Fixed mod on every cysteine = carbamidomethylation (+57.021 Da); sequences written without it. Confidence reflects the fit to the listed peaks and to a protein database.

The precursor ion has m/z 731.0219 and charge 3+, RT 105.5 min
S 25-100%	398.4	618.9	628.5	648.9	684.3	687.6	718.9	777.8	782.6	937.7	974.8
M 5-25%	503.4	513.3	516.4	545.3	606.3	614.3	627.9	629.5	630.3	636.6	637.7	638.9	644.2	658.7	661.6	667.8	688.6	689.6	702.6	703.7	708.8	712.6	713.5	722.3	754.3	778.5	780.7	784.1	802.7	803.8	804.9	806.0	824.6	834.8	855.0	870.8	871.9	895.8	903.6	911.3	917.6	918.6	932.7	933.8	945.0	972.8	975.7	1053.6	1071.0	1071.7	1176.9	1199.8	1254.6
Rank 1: QLATNEGYETFIVPDDVGGR[Label:13C(6)15N(4)] (speculative)
Ion assignments: {"b14^2+": 782.6, "y6": 628.5, "b11-H2O^2+": 618.9, "y9": 937.7, "b12^2+": 684.3, "y4": 398.4, "y8": 824.6, "b11": 1254.6, "y5": 513.3, "b11^2+": 627.9, "y6 13C": 629.5}

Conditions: Species of origin: Staphylococcus aureus subsp. aureus str. Newman. Protein digestion was performed with trypsin. Fragmentation method: CID. The fragment scans are low resolution (about ±0.5 m/z).